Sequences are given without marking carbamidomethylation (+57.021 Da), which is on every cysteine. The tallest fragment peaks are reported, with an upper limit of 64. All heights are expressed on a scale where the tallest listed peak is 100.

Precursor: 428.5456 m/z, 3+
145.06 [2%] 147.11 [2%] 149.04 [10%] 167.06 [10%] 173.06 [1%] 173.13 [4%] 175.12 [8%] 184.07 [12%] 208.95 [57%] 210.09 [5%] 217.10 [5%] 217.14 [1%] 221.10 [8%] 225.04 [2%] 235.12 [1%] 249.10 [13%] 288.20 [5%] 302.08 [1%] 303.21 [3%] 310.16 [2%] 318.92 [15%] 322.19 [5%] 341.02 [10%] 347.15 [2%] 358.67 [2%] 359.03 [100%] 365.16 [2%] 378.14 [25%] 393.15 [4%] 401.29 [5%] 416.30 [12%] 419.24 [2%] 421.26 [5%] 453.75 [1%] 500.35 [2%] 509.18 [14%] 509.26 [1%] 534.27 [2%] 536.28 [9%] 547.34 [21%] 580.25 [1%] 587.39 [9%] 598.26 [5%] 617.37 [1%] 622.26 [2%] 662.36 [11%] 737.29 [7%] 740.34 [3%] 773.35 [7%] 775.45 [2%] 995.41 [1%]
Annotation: 147.11 [y1 +K], 303.21 [y2 +R], 416.30 [y3 +L], 547.34 [y4 +M], 662.36 [y5 +D], 775.45 [y6 +L], 453.75 [y7 2+ +M], 249.10 [b2 +(pyro)-QH], 378.14 [b3 +E], 509.18 [b4 +M], 622.26 [b5 +L], 737.29 [b6 +D], 221.10 [a2]
Best candidate: (pyro)-QHEMLDMLRK (prob. 99%)
Modified residues: cyclisation to pyroglutamate on the N-terminus | Error: -1.0 ppm | Backbone bonds with an ion: 8 of 9 | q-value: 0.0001 | Source protein: Eukaryotic translation initiation factor 3 subunit H (eif-3.H, O01974) | Organism: Caenorhabditis elegans | Neutral mass: 1282.615 Da | Order taken from the database: Q1-H2

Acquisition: The sample comes from Caenorhabditis elegans. Sample details: material: whole worm lysate, RNA bait pulldown; time: gravid adult; medium: NGM plates with E. coli HB101. Proteolysis: trypsin. Note that the instrument was Q Exactive. These are deconvoluted peaks, so an ion of higher charge, the precursor included, can appear at its 1+ m/z.